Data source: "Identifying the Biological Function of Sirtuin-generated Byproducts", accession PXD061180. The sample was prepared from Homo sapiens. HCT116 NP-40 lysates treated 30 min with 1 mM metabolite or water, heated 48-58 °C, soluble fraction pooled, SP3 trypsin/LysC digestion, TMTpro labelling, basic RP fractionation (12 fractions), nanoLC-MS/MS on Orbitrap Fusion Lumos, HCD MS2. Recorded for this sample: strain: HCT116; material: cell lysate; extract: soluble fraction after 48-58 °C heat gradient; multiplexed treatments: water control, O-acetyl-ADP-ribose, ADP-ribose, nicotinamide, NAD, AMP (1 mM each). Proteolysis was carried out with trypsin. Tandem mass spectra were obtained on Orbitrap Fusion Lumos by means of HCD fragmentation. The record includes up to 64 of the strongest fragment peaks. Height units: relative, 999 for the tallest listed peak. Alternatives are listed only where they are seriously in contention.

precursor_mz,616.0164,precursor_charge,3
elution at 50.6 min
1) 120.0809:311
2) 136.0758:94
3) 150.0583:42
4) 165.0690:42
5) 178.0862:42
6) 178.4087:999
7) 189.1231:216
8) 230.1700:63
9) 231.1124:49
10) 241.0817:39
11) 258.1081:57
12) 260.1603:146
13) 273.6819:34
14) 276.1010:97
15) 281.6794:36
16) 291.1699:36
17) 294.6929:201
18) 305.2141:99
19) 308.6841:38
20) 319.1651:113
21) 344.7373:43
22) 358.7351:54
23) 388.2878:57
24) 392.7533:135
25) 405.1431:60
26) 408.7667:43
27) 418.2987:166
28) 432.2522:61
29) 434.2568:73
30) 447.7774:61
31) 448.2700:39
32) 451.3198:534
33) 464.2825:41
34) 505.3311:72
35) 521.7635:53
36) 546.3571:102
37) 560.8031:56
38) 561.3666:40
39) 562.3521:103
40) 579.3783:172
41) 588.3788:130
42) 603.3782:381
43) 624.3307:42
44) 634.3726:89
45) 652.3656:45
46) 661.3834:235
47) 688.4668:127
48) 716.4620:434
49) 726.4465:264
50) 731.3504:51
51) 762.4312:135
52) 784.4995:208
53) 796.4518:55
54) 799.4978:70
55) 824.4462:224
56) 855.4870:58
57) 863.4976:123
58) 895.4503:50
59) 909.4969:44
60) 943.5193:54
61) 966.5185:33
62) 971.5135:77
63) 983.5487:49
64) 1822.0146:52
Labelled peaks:
451.3198	y1+
716.4620	b4+
603.3782	b3+
120.0809	imm F
726.4465	y3+
579.3783	y2+
418.2987	b1+
688.4668	a4+
863.4976	b5+
562.3521	y2-NH3+
546.3571	b2+
305.2141	whole tag
799.4978	b5-CH4SO+
405.1431	int M[Oxidation]QE
855.4870	y4+
983.5487	y5+
561.3666	y2-H2O+
281.6794	y2-NH3++
966.5185	y5-NH3+
Plausible peptides: {"[TMTpro]-LQGIM[Oxidation]QEFQK[TMTpro]": "99%"}
Modifications: a TMTpro tag on the N-terminus, oxidation on M5 and a TMTpro tag on K10 | Error: -2.3 ppm | Explained intensity: 41% | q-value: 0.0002 | Protein match: A-kinase anchor protein 9 (AKAP9, Q99996) | Species: Homo sapiens | Observed mass: 1845.027 Da | Residues the ladder does not order: none